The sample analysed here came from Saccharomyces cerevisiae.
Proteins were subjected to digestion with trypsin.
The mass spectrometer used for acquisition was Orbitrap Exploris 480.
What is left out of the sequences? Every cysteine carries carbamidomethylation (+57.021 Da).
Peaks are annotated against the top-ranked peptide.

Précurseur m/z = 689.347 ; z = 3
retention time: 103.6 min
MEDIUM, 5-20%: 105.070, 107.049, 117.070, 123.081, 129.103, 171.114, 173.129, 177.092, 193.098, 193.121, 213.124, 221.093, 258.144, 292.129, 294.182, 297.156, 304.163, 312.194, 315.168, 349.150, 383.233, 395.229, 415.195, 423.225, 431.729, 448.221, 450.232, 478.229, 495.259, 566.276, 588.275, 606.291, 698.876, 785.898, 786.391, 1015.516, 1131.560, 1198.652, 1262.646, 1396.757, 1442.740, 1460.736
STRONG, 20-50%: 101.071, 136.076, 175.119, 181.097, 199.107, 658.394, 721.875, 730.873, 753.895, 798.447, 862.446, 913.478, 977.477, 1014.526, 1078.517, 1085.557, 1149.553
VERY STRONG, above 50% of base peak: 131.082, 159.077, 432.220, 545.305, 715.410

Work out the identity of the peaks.
101.071 [Q immonium] | 131.082 [a_2] | 136.076 [Y immonium] | 159.077 [b_2] | 171.114 [int(AV)] | 175.119 [y_1] | 181.097 [int(PT-H2O)] | 193.098 [int(GY-CO)] | 199.107 [int(PT)] | 221.093 [int(GY)] | 258.144 [b_3] | 292.129 [int(YQ)] | 294.182 [int(PTL-H2O)] | 297.156 [b_4-H2O] | 304.163 [y_2] | 312.194 [int(PTL)] | 315.168 [b_4] | 349.150 [int(GYQ)] | 415.195 [y_3-NH3] | 431.729 [y_7++] | 432.220 [y_3] | 448.221 [int(VGYQ)] | 450.232 [a_5] | 478.229 [b_5] | 545.305 [y_4] | 566.276 [y_10-H2O++] | 588.275 [b_6-H2O] | 606.291 [b_6] | 658.394 [y_5] | 698.876 [y_13-CH4SO++] | 715.410 [y_6] | 721.875 [y_13-H2O++] | 730.873 [y_13++] | 785.898 [y_14-H2O++] | 786.391 [b_8-H2O] | 798.447 [y_7-CH4SO] | 862.446 [y_7] | 913.478 [y_8-CH4SO] | 977.477 [y_8] | 1014.526 [y_9-CH4SO] | 1078.517 [y_9] | 1085.557 [y_10-CH4SO] | 1131.560 [y_10-H2O] | 1149.553 [y_10] | 1262.646 [y_11] | 1442.740 [y_13-H2O] | 1460.736 [y_13]

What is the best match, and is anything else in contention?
{"SAVGYQPTLATDM[Oxidation]GLLQER": "firm, 99%"}

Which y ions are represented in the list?
y1, y2, y3, y4, y5, y6, y7, y8, y9, y10, y11 and y13.

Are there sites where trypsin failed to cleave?
None were missed.

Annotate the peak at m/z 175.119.
For m/z 175.119, the assignment is y_1: the last residue (R), charge 1+.

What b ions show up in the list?
b2, b3, b4, b5 and b6.